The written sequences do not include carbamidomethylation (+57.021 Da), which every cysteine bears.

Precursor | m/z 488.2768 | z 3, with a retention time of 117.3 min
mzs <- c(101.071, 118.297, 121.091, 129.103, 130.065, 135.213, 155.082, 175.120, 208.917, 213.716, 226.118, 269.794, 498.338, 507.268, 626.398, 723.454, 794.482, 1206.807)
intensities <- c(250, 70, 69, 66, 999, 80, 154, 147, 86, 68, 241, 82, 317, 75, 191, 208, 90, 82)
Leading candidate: SPQLWGAPGAPIIR (probable, 90%)
Mods: none
Chemical formula: C68H107N19O17
Calculated mass: 1461.8092 Da
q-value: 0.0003
From protein: Uncharacterized protein (LtaPh_2809900, A0A640KKK0)
Position in protein: 18-31
Protein's organism: Leishmania tarentolae
Neutral mass: 1461.809 Da
Residues whose order the peaks leave open: S1-G6, G9-A10, P11-I13
Fragment annotation: 175.120 = y1, 498.338 = y4, 626.398 = y6, 723.454 = y7, 794.482 = y8, 226.118 = internal GAP, 101.071 = Imm-Q

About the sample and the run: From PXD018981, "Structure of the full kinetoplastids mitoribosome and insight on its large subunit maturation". Species listed for the study: Leishmania tarentolae and Trypanosoma cruzi cruzi. Protease for the digest: trypsin. MS instrument: Q Exactive.